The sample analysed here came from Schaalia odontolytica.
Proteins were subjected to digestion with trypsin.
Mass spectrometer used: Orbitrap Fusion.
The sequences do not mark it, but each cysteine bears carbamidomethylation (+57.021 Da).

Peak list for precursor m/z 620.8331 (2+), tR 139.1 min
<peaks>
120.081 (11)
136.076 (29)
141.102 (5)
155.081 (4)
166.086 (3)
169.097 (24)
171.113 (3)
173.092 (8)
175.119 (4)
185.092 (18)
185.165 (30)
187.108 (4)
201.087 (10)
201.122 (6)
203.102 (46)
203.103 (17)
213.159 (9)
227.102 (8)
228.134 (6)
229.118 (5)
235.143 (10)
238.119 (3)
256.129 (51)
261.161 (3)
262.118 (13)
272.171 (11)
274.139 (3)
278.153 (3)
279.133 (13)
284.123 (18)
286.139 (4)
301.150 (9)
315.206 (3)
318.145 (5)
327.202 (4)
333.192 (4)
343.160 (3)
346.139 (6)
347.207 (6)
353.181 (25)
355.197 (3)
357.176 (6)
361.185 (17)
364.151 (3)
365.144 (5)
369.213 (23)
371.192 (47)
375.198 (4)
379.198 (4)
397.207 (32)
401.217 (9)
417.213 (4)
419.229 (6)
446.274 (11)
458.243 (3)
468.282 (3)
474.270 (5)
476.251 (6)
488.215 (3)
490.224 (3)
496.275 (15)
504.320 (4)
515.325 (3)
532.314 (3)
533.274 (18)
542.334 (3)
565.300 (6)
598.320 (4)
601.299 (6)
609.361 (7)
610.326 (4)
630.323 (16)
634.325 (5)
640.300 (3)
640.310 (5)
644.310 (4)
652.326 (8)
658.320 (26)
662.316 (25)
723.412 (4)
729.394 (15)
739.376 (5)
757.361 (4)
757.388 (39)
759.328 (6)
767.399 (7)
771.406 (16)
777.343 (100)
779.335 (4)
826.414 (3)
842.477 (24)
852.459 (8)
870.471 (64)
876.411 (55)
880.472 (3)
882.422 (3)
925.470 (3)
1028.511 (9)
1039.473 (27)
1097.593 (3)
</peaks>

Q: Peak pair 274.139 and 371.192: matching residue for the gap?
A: Gap 97.053: proline (P), residue mass 97.053.

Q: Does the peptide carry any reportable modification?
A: Modifications to report: none.

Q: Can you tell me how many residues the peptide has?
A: Number of residues: 13.

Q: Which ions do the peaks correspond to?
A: 120.081 is imm. F, 185.092 is y(2)-18, 185.165 is a(2), 203.103 is y(2), 213.159 is b(2), 228.134 is internal-IGG, 256.129 is y(3)-18, 262.118 is internal-GGF, 274.139 is y(3), 284.123 is internal-PEG, 327.202 is b(4), 353.181 is y(4)-18, 369.213 is internal-IPAS, 371.192 is y(4), 397.207 is internal-PEGI, 446.274 is a(5), 474.270 is b(5), 565.300 is internal-PEGIPA, 652.326 is y(7)-18, 729.394 is a(8), 739.376 is b(8)-18, 757.388 is b(8), 767.399 is y(8), 842.477 is a(9), 852.459 is b(9)-18, 870.471 is b(9), 1028.511 is y(11)

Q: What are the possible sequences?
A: VIGGFPEGIPASP
Probability: 99%

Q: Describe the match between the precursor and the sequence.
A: The calculated m/z is 620.8322, so the error is +1.4 ppm.

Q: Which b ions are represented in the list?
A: b2, b4, b5, b8 and b9.

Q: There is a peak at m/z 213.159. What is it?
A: The identity of the m/z 213.159 peak is b(2): the first 2 residues (VI), charge 1+.